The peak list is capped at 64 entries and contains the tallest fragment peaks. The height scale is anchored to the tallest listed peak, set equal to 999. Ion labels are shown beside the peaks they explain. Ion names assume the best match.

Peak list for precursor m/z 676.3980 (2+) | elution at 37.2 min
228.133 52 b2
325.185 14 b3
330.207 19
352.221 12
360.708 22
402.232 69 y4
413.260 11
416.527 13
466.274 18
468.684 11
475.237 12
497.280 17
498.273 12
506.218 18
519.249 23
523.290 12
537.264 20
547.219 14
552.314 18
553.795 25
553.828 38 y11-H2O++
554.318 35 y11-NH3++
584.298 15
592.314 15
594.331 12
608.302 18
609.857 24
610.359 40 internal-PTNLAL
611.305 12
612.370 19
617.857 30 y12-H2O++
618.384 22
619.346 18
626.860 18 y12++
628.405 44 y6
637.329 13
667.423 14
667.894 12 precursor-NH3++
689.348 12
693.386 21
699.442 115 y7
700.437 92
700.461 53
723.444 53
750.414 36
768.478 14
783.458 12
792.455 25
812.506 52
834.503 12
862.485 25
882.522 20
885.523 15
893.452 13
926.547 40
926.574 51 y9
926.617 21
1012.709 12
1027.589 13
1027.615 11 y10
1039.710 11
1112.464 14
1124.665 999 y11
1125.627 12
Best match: VQPTNLALLSAPK
How sure: 99%
Next best: none close
Monoisotopic mass: 1350.7871 Da
Precursor error: -4.2 ppm
Share of listed intensity explained: 60%
Species: Caulobacter vibrioides
Stretches of unproven order: N5-L6, S10-K13

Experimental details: Organism: Caulobacter vibrioides NA1000. Sample conditions: strain: NA1000; medium: PYE. Proteolytic enzyme: trypsin. The spectra were recorded on timsTOF Pro.